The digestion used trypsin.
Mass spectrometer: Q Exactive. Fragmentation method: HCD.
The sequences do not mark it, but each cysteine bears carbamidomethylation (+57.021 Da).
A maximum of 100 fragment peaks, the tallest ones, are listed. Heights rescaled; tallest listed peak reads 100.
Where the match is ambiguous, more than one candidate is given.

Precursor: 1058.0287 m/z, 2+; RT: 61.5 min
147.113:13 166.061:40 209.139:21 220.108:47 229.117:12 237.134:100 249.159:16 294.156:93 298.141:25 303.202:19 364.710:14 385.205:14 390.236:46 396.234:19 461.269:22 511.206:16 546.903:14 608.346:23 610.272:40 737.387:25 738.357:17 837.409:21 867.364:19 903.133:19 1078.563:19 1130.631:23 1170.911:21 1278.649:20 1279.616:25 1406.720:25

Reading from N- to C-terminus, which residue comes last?
That is lysine (K).

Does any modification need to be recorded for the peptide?
No, none to report.

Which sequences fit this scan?
VHGMANVQAEELVEFASGVK 99%

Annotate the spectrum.
147.113: y1+ | 209.139: a2+ | 229.117: int VE | 237.134: b2+ | 294.156: b3+ | 303.202: y3+ | 390.236: y4+ | 461.269: y5+ | 608.346: y6+ | 610.272: b6+ | 737.387: y7+ | 837.409: b8+ | 1078.563: y10+ | 1278.649: y12+ | 1279.616: b12+ | 1406.720: y13+

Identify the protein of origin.
ATP synthase subunit alpha (MMYC01_208904, A0A175VRU2), residues 83 to 102.

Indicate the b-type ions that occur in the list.
b2, b3, b6, b8 and b12.